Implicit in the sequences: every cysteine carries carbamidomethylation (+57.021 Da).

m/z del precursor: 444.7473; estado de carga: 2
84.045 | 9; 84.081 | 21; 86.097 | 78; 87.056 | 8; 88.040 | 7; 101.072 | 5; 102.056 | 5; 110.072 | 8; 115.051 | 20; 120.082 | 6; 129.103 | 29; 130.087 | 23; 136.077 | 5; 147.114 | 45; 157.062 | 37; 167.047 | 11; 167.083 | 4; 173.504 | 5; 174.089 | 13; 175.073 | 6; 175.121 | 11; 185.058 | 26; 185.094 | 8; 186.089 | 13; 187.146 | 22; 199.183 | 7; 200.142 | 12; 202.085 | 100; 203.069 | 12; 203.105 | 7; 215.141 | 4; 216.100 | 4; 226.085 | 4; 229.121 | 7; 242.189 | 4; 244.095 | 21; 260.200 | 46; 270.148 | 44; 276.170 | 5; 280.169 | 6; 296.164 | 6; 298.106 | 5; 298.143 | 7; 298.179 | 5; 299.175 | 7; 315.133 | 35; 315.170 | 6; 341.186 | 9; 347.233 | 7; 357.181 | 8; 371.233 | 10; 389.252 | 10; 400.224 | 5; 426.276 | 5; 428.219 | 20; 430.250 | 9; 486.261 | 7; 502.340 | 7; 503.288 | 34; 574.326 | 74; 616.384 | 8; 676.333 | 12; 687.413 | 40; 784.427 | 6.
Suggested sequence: SNIANEIK
Confidence in the match: 99%
Next best: -
PTMs: none
Precursor mass error: +9.9 ppm
Intensity explained: 67%
Cleavages seen: 5 of 7
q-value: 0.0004
Species: Saccharomyces cerevisiae
Observed mass: 887.480 Da
Fragment annotation: 84.05 (imm E-18), 84.08 (imm K-17), 86.10 (imm L/I), 87.06 (imm N), 102.06 (imm E), 129.10 (y1-18), 130.09 (y1-17), 147.11 (y1), 174.09 (a2), 185.06 (b2-17), 186.09 (internal-AN), 202.09 (b2), 216.10 (internal-NE-28), 226.09 (internal-NE-18), 242.19 (y2-18), 244.10 (internal-NE), 260.20 (y2), 298.14 (b3-17), 299.18 (internal-NIA), 315.13 (internal-ANE), 315.17 (b3), 357.18 (internal-NEI), 371.23 (y3-18), 428.22 (internal-IANE), 486.26 (y4-17), 503.29 (y4), 574.33 (y5), 687.41 (y6), 784.43 (y7-17)

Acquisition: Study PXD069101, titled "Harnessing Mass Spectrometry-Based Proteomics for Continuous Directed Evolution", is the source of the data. The analysed material came from Saccharomyces cerevisiae. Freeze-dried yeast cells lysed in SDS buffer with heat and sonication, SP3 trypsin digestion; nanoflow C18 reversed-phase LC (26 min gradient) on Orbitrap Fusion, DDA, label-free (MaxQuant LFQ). Recorded for this sample: method: nano C18 LC, Orbitrap Fusion DDA, label-free. The peptides come from proteins digested with trypsin. Fragmented by HCD.